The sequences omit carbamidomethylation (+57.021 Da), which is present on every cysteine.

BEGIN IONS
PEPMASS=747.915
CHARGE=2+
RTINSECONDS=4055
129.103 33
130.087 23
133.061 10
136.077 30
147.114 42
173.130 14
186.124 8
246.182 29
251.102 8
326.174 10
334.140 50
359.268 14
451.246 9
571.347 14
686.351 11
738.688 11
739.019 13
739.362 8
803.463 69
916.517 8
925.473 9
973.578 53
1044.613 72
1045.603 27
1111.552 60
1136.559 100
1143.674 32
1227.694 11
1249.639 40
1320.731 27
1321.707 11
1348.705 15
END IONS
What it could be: {"YSTVAGIPLPDLVK and a sodium ion in place of a proton (+21.982 Da), position not fixed by the fragments": 0.90}
Organism: Brucella abortus
Labelled peaks: 1136.559 b_11; 1044.613 y_10; 803.463 y_7; 973.578 y_9; 334.140 b_3-H2O; 147.114 y_1; 1249.639 b_12; 129.103 y_1-H2O; 1143.674 y_11; 136.077 Imm-Y; 246.182 y_2; 130.087 y_1-NH3; 1348.705 b_13; 359.268 y_3; 1227.694 y_12-NH3; 251.102 b_2

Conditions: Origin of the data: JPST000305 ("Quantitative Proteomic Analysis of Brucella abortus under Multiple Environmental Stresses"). The sample originates from Brucella abortus. Sample conditions: strain: 104-M; material: cells. Enzyme: trypsin. Instrument for these spectra: Q Exactive.